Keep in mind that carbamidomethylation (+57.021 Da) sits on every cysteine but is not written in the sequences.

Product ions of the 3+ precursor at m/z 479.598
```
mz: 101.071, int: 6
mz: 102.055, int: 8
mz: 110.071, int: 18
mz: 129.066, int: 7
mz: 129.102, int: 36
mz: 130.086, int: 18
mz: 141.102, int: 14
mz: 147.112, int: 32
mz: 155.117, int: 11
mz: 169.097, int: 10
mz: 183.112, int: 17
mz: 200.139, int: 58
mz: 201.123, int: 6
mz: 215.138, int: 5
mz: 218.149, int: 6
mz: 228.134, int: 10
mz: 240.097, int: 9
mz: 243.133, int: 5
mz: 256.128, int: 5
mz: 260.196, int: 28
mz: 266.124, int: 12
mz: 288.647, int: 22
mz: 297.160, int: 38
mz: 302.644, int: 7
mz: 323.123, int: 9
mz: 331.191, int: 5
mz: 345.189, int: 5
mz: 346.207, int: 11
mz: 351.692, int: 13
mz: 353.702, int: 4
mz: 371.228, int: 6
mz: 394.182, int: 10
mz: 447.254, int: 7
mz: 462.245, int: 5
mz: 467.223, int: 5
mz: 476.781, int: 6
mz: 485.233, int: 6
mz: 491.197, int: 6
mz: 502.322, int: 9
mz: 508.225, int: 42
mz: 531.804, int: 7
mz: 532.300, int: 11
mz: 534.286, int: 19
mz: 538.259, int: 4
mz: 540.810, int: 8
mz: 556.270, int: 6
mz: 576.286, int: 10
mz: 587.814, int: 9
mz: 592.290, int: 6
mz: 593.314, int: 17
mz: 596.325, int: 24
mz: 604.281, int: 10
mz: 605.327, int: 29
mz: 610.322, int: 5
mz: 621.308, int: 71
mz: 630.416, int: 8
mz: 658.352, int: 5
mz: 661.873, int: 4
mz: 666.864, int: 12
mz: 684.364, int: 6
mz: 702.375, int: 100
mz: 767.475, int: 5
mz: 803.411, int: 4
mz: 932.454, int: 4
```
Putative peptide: NLEQANHKLEIK (prob. 99%)
Modifications: none
Formula: C62H105N19O20
Theoretical neutral mass: 1435.7783 Da
Cleavages seen: 10 of 11
Precursor neutral mass: 1435.772 Da
Annotated peaks:
```
mz: 101.071, int: 6 immonium Q
mz: 102.055, int: 8 immonium E
mz: 110.071, int: 18 immonium H
mz: 129.066, int: 7 ?
mz: 129.102, int: 36 y1-H2O
mz: 130.086, int: 18 y1-NH3
mz: 141.102, int: 14 ?
mz: 147.112, int: 32 y1
mz: 155.117, int: 11 ?
mz: 169.097, int: 10 ?
mz: 183.112, int: 17 ?
mz: 200.139, int: 58 a2
mz: 201.123, int: 6 ?
mz: 215.138, int: 5 ?
mz: 218.149, int: 6 ?
mz: 228.134, int: 10 b2
mz: 240.097, int: 9 ?
mz: 243.133, int: 5 ?
mz: 256.128, int: 5 ?
mz: 260.196, int: 28 y2
mz: 266.124, int: 12 ?
mz: 288.647, int: 22 ?
mz: 297.160, int: 38 ?
mz: 302.644, int: 7 ?
mz: 323.123, int: 9 ?
mz: 331.191, int: 5 ?
mz: 345.189, int: 5 ?
mz: 346.207, int: 11 ?
mz: 351.692, int: 13 ?
mz: 353.702, int: 4 ?
mz: 371.228, int: 6 y3-H2O
mz: 394.182, int: 10 ?
mz: 447.254, int: 7 ?
mz: 462.245, int: 5 ?
mz: 467.223, int: 5 b4-H2O
mz: 476.781, int: 6 y8²⁺
mz: 485.233, int: 6 b4
mz: 491.197, int: 6 ?
mz: 502.322, int: 9 y4
mz: 508.225, int: 42 ?
mz: 531.804, int: 7 y9-H2O²⁺
mz: 532.300, int: 11 y9-NH3²⁺
mz: 534.286, int: 19 ?
mz: 538.259, int: 4 b5-H2O
mz: 540.810, int: 8 y9²⁺
mz: 556.270, int: 6 b5
mz: 576.286, int: 10 ?
mz: 587.814, int: 9 ?
mz: 592.290, int: 6 ?
mz: 593.314, int: 17 ?
mz: 596.325, int: 24 y10-H2O²⁺
mz: 604.281, int: 10 ?
mz: 605.327, int: 29 y10²⁺
mz: 610.322, int: 5 ?
mz: 621.308, int: 71 ?
mz: 630.416, int: 8 y5
mz: 658.352, int: 5 ?
mz: 661.873, int: 4 y11²⁺
mz: 666.864, int: 12 ?
mz: 684.364, int: 6 ?
mz: 702.375, int: 100 ?
mz: 767.475, int: 5 y6
mz: 803.411, int: 4 ?
mz: 932.454, int: 4 ?
```
Further peaks fit a co-eluting peptide: GAHQNIIPASTGAAK, charge 3, m/z 479.26; its peaks: b2 129.066, y2 218.149, b3 266.124, y4 346.207, b4 394.182, y5 447.254, b5 508.225, y6 534.286, b6 621.308, y8 702.375

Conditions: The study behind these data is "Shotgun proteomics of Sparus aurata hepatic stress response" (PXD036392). This one is from Sparus aurata. The sample: material: liver; trial: overcrowding; time: 54 days. Proteolysis: trypsin. Source instrument: Q Exactive.